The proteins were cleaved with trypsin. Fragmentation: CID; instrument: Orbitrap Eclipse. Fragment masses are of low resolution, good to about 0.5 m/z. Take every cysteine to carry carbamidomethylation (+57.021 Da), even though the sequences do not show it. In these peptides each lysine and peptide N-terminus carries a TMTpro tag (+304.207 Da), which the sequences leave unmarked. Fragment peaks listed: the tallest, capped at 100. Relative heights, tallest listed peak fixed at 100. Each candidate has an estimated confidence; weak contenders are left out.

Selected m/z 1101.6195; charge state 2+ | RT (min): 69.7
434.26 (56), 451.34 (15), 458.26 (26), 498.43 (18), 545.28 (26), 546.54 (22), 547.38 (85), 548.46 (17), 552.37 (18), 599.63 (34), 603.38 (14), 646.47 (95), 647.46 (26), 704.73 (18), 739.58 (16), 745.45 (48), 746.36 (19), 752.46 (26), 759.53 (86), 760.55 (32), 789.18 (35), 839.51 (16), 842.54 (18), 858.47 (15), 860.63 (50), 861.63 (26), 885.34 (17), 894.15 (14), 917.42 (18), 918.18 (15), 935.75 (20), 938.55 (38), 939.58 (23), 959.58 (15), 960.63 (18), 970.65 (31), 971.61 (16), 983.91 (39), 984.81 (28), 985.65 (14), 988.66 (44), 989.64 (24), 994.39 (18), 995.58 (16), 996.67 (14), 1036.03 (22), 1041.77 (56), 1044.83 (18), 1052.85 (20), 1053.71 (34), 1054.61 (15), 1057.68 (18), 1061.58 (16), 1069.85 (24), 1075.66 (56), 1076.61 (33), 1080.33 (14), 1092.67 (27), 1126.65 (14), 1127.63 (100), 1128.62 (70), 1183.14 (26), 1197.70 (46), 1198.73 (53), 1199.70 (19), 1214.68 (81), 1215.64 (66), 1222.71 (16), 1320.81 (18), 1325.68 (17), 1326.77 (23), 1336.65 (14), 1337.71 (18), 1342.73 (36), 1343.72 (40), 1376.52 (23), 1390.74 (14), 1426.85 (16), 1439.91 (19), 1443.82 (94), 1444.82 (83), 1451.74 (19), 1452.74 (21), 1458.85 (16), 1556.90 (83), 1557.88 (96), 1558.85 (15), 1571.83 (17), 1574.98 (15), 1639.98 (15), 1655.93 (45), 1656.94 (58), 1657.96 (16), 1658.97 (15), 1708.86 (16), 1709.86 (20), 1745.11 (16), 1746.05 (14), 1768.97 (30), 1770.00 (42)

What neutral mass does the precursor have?
(m/z − 1.00728) × 2 = 2201.224 Da.

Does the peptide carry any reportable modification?
None.

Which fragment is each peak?
434.26 b1
458.26 y4
545.28 y5
547.38 b2
548.46 b2 13C
646.47 b3
647.46 b3 13C
745.45 y7
746.36 y7 13C
759.53 b4
760.55 b4 13C
842.54 b5-H2O
858.47 y8
860.63 b5
861.63 b5 13C
959.58 y9
960.63 a6
970.65 b6-H2O
988.66 b6
989.64 b6 13C
1057.68 b7-H2O
1075.66 b7
1076.61 b7 13C
1092.67 precursor-H2O²⁺
1127.63 y11
1128.62 y11 13C
1214.68 y12
1215.64 y12 13C
1325.68 y13-NH3
1326.77 b10-H2O
1342.73 y13
1439.91 b11-H2O
1443.82 y14
1444.82 y14 13C
1556.90 y15
1557.88 y15 13C
1639.98 b13-H2O
1655.93 y16
1745.11 b14
1746.05 b14 13C
1768.97 y17

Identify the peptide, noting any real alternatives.
EIVLTQSPATLSLSPGER
Estimated confidence: very strong

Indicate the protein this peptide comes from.
Immunoglobulin kappa variable 3D-11 (IGKV3D-11, A0A0A0MRZ8), residues 21 to 38; it is shared, with other genes numbering 2.

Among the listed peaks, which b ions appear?
b1, b2, b3, b4, b5, b6, b7 and b14.

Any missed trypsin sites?
No site was missed.